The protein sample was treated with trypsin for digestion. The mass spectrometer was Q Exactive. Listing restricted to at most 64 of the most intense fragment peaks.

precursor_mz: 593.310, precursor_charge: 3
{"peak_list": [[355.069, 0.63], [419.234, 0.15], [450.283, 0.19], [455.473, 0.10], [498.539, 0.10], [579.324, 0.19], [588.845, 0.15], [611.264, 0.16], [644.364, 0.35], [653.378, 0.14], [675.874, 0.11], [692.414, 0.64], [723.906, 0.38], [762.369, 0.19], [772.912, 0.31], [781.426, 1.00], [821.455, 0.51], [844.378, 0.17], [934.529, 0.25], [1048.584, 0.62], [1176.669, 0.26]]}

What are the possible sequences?
SEDAAQKNLELEFKR (confident)

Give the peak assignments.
[(450.283, "y3 +FKR"), (579.324, "y4 +E"), (692.414, "y5 +L"), (821.455, "y6 +E"), (934.529, "y7 +L"), (1048.584, "y8 +N"), (1176.669, "y9 +K"), (588.845, "y9^2"), (723.906, "y12^2 +AAQ"), (781.426, "y13^2 +D"), (844.378, "b8"), (644.364, "y10-NH3^2"), (772.912, "y13-NH3^2")]

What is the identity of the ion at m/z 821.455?
That's y6 at m/z 821.455, in other words the last 6 residues (ELEFKR), charge 1+.

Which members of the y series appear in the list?
y3, y4, y5, y6, y7, y8, y9, y12 and y13.